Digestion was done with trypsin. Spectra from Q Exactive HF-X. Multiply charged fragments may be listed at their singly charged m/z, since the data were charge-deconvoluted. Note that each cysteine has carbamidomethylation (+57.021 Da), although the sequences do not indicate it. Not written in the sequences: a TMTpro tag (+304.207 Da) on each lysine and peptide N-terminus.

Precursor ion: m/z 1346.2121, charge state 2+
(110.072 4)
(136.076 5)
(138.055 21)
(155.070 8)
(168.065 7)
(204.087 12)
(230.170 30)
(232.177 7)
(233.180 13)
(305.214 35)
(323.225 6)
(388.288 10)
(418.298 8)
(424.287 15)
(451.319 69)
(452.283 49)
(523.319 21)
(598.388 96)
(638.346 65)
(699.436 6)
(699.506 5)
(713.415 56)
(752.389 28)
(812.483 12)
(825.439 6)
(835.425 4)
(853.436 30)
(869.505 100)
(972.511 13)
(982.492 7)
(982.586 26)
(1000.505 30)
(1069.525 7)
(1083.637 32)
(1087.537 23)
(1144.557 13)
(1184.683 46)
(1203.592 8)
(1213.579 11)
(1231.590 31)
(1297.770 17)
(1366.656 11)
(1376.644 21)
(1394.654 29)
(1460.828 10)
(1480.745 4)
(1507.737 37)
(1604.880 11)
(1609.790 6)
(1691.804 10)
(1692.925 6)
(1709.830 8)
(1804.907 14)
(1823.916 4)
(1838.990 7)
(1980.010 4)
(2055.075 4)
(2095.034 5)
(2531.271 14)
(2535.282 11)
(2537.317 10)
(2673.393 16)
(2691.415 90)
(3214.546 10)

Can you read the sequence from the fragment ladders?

With a charge of 2+, the precursor at m/z 1346.2121 amounts to 2690.410 Da as a neutral molecule.

The y ions, taken from the C-terminus, build up from water plus a proton (19.018):
y1 451.319: +432.301 = K(+304.21)
y2 598.388: +147.069 = F
y3 713.415: +115.027 = D
y4 812.483: +99.068 = V
y5 869.505: +57.022 = G
y6 982.586: +113.081 = L/I
y7 1083.637: +101.051 = T
y8 1184.683: +101.046 = T
y9 1297.770: +113.087 = L/I
y10 1460.828: +163.058 = Y
y12 1604.880: +144.052 = maybe G + S; order not shown
y14 1838.990: +234.110 = maybe A + Y, or F + S, or H + P; order not shown
Mass difference, last y ion to MH+: 852.43 = residues left unassigned

From the N-terminus, the b series, with one proton (1.007) as its origin:
b1 452.283: +451.276 = F with the terminal +304.21
b2 523.319: +71.036 = A
b3 638.346: +115.027 = D
b4 752.389: +114.043 = N
b5 853.436: +101.047 = T
b6 1000.505: +147.069 = F
b7 1087.537: +87.032 = S
b8 1144.557: +57.020 = G
b9 1231.590: +87.033 = S
b10 1394.654: +163.064 = Y
b11 1507.737: +113.083 = L/I
b13 1709.830: +202.093 = maybe A + M, or T + T; order not shown

The matched sequence, FADNTFSGSYITTIGVDFK, has a theoretical mass of 2690.409 Da. The steps do not tell L from I, so the letters chosen there are not shown by the ladders.

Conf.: high, 99%
Peaks accounted for: {"y5": 869.505, "y2": 598.388, "parent": 2691.415, "y1": 451.319, "b3": 638.346, "y3": 713.415, "b1": 452.283, "y8": 1184.683, "b11": 1507.737, "tag ion": 305.214, "y7": 1083.637, "b9": 1231.590, "b5": 853.436, "b6": 1000.505, "b10": 1394.654, "b4": 752.389, "y6": 982.586, "b7": 1087.537, "b2": 523.319, "b10-H2O": 1376.644, "y9": 1297.770, "a1": 424.287, "b14-H2O": 1804.907, "a6": 972.511, "b8": 1144.557, "y4": 812.483, "a10": 1366.656, "b9-H2O": 1213.579, "y12": 1604.880, "y10": 1460.828, "a9": 1203.592, "b13": 1709.830, "b7-H2O": 1069.525, "b6-H2O": 982.492, "y14": 1838.990, "a5": 825.439, "Imm-Y": 136.076, "b5-H2O": 835.425}